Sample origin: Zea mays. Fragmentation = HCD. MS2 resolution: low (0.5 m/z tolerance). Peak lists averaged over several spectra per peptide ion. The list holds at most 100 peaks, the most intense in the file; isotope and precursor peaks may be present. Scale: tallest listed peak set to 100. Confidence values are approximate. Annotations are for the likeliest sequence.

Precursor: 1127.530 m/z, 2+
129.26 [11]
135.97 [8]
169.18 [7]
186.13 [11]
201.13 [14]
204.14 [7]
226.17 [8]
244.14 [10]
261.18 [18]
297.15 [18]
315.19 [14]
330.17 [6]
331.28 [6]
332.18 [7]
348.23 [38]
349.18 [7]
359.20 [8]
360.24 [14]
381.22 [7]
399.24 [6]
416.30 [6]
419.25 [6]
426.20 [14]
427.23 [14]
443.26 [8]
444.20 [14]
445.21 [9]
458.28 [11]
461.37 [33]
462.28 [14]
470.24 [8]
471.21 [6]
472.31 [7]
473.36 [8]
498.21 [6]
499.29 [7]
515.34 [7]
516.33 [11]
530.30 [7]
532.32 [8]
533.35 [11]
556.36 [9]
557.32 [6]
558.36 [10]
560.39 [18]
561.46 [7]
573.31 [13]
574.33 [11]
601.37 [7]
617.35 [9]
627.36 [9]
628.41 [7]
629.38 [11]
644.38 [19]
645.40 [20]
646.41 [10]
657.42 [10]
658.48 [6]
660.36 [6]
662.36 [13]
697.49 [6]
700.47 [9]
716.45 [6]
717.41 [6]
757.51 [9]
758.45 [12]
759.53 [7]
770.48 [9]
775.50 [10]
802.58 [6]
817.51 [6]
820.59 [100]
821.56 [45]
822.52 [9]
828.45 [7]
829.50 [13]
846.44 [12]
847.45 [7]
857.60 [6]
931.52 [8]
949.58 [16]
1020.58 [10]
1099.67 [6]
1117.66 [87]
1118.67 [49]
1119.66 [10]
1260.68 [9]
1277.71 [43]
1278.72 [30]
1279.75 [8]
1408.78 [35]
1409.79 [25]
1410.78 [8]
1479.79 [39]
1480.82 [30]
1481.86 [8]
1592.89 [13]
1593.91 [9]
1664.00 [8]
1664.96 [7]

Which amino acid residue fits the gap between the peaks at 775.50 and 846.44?
Difference 70.94, in line with alanine (A) (residue mass 71.04).

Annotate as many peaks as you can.
y2 +GK 204.14
y3 +G 261.18
y4 +S 348.23
y5 +L 461.37
y6 +V 560.39
y8 +PY 820.59
y9 +E 949.58
y10 +A 1020.58
y11 +P 1117.66
y12 +C(cam) 1277.71
y13 +M 1408.78
y14 +A 1479.79
y15 +L 1592.89
y16 +A 1664.00
b2 +EN 244.14
b3 +A 315.19
b4 +E 444.20
b6 +FA 662.36
b7 +L 775.50
b8 +A 846.44
y1-H2O 129.26
y2-H2O 186.13
y4-H2O 330.17
y5-H2O 443.26
y8-H2O 802.58
y9-H2O 931.52
y11-H2O 1099.67
y12-NH3 1260.68
b2-H2O 226.17
b3-H2O 297.15
b4-H2O 426.20
b5-H2O 573.31
b6-H2O 644.38
b6-NH3 645.40
b7-H2O 757.51
b7-NH3 758.45
b8-H2O 828.45
b8-NH3 829.50
a4 416.30
y5 13C 462.28
y6 13C 561.46
b6-NH3 13C 646.41
b7-NH3 13C 759.53
y8 13C 821.56
b8 13C 847.45
y12 13C 1278.72
y13 13C 1409.79
y14 13C 1480.82
y15 13C 1593.91
y16 13C 1664.96

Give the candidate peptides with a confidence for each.
ENAEFALAMC(cam)PAEPYVLSGGK, firm, 99%

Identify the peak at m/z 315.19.
The signal at m/z 315.19 is annotated b3: the first 3 residues (ENA), charge 1+.

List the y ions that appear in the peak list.
y2, y3, y4, y5, y6, y8, y9, y10, y11, y12, y13, y14, y15 and y16.

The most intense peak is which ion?
What appears at m/z 820.59 is y8, namely the last 8 residues (PYVLSGGK), charge 1+.

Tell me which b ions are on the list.
b2, b3, b4, b6, b7 and b8.